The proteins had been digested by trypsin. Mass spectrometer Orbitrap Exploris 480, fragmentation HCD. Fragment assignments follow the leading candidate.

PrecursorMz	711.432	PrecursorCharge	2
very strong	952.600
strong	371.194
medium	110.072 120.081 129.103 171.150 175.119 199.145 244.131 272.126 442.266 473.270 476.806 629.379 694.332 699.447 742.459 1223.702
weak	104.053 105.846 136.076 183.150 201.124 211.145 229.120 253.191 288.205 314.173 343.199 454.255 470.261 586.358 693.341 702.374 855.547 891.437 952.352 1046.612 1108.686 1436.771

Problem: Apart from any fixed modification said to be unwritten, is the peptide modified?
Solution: Negative.

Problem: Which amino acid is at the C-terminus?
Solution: That is arginine (R).

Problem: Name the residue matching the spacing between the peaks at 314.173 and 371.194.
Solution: A gap of 57.021 fits glycine (G), residue mass 57.021.

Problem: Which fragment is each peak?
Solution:
175.12: y1
629.38: y6
742.46: y7
855.55: y8
952.60: y9
476.81: y9++
1108.69: y11
1223.70: y12
199.15: b2
314.17: b3
371.19: b4
470.26: b5
171.15: a2
343.20: a4
442.27: a5
183.15: int(PL-CO)
211.15: int(PL)
272.13: int(VDG)

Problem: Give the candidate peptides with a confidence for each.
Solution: VVDGVPLLGINLGR (99%)

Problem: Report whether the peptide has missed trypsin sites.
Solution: No missed cleavages.

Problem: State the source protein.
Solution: NAD kinase (nadK, A0A4P6HK81, Solidesulfovibrio carbinolicus), residues 81 to 94.

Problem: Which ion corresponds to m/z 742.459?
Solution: The peak at m/z 742.459 is y7: the last 7 residues (LGINLGR), charge 1+.

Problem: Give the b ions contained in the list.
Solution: b2, b3, b4 and b5.